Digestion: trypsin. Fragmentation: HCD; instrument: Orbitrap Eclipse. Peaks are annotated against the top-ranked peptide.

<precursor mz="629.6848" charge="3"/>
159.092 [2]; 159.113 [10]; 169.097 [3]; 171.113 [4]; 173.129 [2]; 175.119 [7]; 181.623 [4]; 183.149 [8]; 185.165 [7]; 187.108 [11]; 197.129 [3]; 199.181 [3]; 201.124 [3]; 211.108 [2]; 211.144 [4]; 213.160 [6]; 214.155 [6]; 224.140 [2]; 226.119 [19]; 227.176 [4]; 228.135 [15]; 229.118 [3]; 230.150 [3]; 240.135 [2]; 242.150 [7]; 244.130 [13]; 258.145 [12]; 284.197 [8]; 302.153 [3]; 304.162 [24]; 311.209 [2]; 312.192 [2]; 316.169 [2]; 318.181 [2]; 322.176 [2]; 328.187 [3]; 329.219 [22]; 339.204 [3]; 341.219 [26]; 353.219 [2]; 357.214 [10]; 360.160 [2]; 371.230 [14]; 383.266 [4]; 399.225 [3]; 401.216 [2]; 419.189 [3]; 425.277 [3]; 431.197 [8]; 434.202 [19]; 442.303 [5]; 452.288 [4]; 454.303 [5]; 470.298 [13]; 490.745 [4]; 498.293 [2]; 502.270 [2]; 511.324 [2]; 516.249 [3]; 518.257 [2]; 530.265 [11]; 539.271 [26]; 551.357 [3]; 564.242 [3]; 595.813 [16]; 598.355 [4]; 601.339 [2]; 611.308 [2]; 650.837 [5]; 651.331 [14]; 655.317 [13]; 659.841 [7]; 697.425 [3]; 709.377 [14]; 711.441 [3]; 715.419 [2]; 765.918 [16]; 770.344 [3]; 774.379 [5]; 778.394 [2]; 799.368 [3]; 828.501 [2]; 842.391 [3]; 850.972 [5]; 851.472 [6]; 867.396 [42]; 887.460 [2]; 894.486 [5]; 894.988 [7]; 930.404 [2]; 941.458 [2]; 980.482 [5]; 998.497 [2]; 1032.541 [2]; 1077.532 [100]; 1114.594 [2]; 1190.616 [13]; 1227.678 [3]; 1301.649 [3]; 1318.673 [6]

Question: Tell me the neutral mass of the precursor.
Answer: 1886.033 Da, the result of (m/z minus 1.00728) times 3.

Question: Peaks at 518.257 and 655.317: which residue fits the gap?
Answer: A gap of 137.060 fits histidine (H), residue mass 137.059.

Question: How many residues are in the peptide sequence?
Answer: Its length is 17 residues.

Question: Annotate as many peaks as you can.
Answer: a2 159.113, b2-H2O 169.097, GI internal 171.113, y1 175.119, LP-CO internal 183.149, LV-CO internal 185.165, b2 187.108, IL-CO internal 199.181, LP internal 211.144, LV internal 213.160, QL-CO internal 214.155, b3-H2O 226.119, IL internal 227.176, VQ internal 228.135, SGI-H2O internal 240.135, QL internal 242.150, b3 244.130, SGI internal 258.145, GIL internal 284.197, y2 304.162, a4 329.219, b4-H2O 339.204, LVQ internal 341.219, b4 357.214, SGIL internal 371.230, GILV internal 383.266, y3 419.189, y7 2+ 434.202, a5 442.303, b5-H2O 452.288, ILVQ internal 454.303, b5 470.298, y8 2+ 490.745, y4 518.257, y9-H2O 2+ 530.265, y9 2+ 539.271, b6-H2O 551.357, PDHVD internal 564.242, y10 2+ 595.813, y11-H2O 2+ 650.837, y11-NH3 2+ 651.331, y5 655.317, y11 2+ 659.841, b7 697.425, y12 2+ 709.377, y13 2+ 765.918, y6 770.344, y15 2+ 850.972, y15 2+ 13C 851.472, y7 867.396, y16 2+ 894.486, y16 2+ 13C 894.988, y8 980.482, y9 1077.532, y10 1190.616, y11-NH3 1301.649, y11 1318.673

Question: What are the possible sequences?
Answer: VSGILVQLPLPDHVDER [99%]

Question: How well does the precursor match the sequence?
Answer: m/z calculated: 629.6827. Resulting error: +3.4 ppm.

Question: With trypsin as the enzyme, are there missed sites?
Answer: Missed cleavages: none.

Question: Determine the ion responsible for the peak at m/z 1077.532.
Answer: Assignment for m/z 1077.532: y9, i.e. the last 9 residues (PLPDHVDER), charge 1+.

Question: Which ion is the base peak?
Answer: That peak, m/z 1077.532, is y9: the last 9 residues (PLPDHVDER), charge 1+.